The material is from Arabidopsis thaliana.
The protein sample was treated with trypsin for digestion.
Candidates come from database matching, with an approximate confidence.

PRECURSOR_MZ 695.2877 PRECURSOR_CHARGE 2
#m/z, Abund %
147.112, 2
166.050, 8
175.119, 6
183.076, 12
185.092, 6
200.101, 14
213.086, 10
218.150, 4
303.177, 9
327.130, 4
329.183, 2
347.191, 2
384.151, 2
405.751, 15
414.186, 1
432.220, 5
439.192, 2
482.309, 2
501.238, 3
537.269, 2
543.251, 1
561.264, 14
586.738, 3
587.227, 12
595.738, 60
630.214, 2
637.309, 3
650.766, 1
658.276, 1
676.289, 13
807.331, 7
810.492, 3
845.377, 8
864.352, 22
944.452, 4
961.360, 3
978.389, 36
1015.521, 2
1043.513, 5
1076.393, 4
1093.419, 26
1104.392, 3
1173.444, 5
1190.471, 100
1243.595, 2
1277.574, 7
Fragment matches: 175.12 = y1+; 183.08 = b2-NH3+; 185.09 = int(PD-CO); 200.10 = b2+; 213.09 = int(PD); 303.18 = y2+; 327.13 = int(PDN); 384.15 = int(PDNG); 432.22 = y3+; 543.25 = y4-H2O+; 561.26 = y4+; 586.74 = y10-H2O++; 587.23 = y10-NH3++; 595.74 = y10++; 650.77 = y11-H2O++; 658.28 = y5-H2O+; 676.29 = y5+; 807.33 = y6+; 864.35 = y7+; 961.36 = y8-NH3+; 978.39 = y8+; 1076.39 = y9-NH3+; 1093.42 = y9+; 1173.44 = y10-NH3+; 1190.47 = y10+
Hits:
- AQPDNGMDEEQR (confidence 99%)
Modified residues: none
Explained intensity: 82%
Order taken from the database: A1-Q2